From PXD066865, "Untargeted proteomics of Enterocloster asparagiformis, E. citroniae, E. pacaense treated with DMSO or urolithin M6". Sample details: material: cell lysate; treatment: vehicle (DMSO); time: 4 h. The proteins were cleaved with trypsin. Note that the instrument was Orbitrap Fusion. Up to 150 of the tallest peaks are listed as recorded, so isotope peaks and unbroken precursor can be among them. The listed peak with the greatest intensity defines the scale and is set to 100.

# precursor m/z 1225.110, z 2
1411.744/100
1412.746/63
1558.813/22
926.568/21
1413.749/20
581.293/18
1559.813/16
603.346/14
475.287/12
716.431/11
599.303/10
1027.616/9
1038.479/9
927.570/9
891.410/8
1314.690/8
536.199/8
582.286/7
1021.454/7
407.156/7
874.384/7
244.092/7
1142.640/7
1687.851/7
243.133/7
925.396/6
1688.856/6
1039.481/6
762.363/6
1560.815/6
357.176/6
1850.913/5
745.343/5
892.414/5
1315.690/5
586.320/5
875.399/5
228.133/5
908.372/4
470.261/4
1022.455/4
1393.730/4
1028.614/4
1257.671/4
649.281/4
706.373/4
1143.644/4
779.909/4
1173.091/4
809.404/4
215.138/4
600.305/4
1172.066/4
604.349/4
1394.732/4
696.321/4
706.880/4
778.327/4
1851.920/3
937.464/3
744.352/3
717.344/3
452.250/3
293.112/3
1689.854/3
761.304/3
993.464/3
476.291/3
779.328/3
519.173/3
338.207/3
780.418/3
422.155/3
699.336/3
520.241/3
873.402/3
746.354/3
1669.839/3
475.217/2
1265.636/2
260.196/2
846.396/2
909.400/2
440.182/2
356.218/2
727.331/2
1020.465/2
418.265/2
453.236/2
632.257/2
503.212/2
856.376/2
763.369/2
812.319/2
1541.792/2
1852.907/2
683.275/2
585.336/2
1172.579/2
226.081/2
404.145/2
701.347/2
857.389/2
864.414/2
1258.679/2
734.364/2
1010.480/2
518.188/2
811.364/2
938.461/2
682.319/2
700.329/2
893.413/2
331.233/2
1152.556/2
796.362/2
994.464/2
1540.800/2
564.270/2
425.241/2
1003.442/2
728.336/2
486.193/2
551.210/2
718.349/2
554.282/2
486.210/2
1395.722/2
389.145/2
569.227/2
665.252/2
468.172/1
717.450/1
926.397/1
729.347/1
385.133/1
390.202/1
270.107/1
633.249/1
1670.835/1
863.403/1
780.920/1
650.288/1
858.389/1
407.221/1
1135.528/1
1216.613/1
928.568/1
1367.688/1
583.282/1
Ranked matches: {"ELLNEYEFPGDDTPIIQGSALK": "firm"}
Modified residues: none | Monoisotopic mass: 2448.2060 Da | Matched intensity: 79% | Bond coverage: 18 of 21 | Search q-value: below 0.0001 | Neutral mass: 2448.205 Da
Interpreted peaks: 260.20 = y2, 331.23 = y3, 418.27 = y4, 475.29 = y5, 603.35 = y6, 716.43 = y7, 926.57 = y9, 1027.62 = y10, 1142.64 = y11, 1257.67 = y12, 1314.69 = y13, 1411.74 = y14, 706.37 = y14^2+, 1558.81 = y15, 779.91 = y15^2+, 1687.85 = y16, 1850.91 = y17, 243.13 = b2, 356.22 = b3, 470.26 = b4, 599.30 = b5, 762.36 = b6, 891.41 = b7, 1038.48 = b8, 1135.53 = b9, 585.34 = y6-H2O, 586.32 = y6-NH3, 1393.73 = y14-H2O, 1540.80 = y15-H2O, 1541.79 = y15-NH3, 1669.84 = y16-H2O, 338.21 = b3-H2O, 452.25 = b4-H2O, 453.24 = b4-NH3, 581.29 = b5-H2O, 744.35 = b6-H2O, 745.34 = b6-NH3, 873.40 = b7-H2O, 874.38 = b7-NH3, 1020.47 = b8-H2O, 1021.45 = b8-NH3, 215.14 = a2, 1010.48 = a8, 226.08 = internal-NE-H2O, 228.13 = internal-LN, 244.09 = internal-NE, 270.11 = internal-PGD, 293.11 = internal-EY, 357.18 = internal-LNE, 385.13 = internal-PGDD, 389.15 = internal-NEY-H2O, 404.15 = internal-EYE-H2O, 407.16 = internal-NEY, 422.16 = internal-EYE, 440.18 = internal-YEF, 520.24 = internal-LNEY, 536.20 = internal-NEYE, 569.23 = internal-EYEF, 476.29 = y5 M+1, 600.31 = b5 M+1, 604.35 = y6 M+1, 706.88 = y14^2+ M+1, 763.37 = b6 M+1, 892.41 = b7 M+1, 893.41 = b7 M+2, 927.57 = y9 M+1, 928.57 = y9 M+2, 1022.46 = b8-NH3 M+1, 1028.61 = y10 M+1, 1039.48 = b8 M+1, 1143.64 = y11 M+1, 1258.68 = y12 M+1, 1315.69 = y13 M+1, 1394.73 = y14-H2O M+1, 1412.75 = y14 M+1, 1413.75 = y14 M+2, 1559.81 = y15 M+1, 1560.82 = y15 M+2, 1670.84 = y16-H2O M+1, 1688.86 = y16 M+1, 1689.85 = y16 M+2, 1851.92 = y17 M+1